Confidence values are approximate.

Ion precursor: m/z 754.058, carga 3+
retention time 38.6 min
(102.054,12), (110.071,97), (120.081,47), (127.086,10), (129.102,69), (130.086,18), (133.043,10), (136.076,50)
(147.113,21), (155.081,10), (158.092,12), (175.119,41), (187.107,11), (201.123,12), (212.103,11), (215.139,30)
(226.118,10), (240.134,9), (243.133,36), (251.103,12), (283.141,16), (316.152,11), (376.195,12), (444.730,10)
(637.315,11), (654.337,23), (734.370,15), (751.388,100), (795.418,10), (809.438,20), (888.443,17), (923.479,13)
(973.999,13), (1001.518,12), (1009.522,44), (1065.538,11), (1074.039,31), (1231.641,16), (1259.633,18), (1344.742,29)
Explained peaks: 175.12 y1 +R | 654.34 y5 | 751.39 y6 +P | 376.20 y6²⁺ | 888.44 y7 +H | 444.73 y7²⁺ | 1001.52 y8 +I | 809.44 y13²⁺ | 923.48 y15²⁺ +NN | 974.00 y16²⁺ +T | 1009.52 y17²⁺ +A | 1074.04 y18²⁺ +E | 243.13 b2 +IE | 1259.63 b11 | 158.09 y1-NH3 | 637.32 y5-NH3 | 734.37 y6-NH3 | 1065.54 y18-NH3²⁺ | 795.42 b14-NH3²⁺ | 215.14 a2 | 1231.64 a11 | 201.12 internal-LS | 212.10 internal-NP | 251.10 internal-SY | 283.14 internal-PNA | 102.05 Imm-E | 110.07 Imm-H | 120.08 Imm-F | 136.08 Imm-Y
Best match: IEATNNPRLSYIHPNAFFR (prob. 99%)
Neutral mass: 2259.152 Da

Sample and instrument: Sample details: run type: standard. How were the ions fragmented? By HCD. Material: synthetic peptides.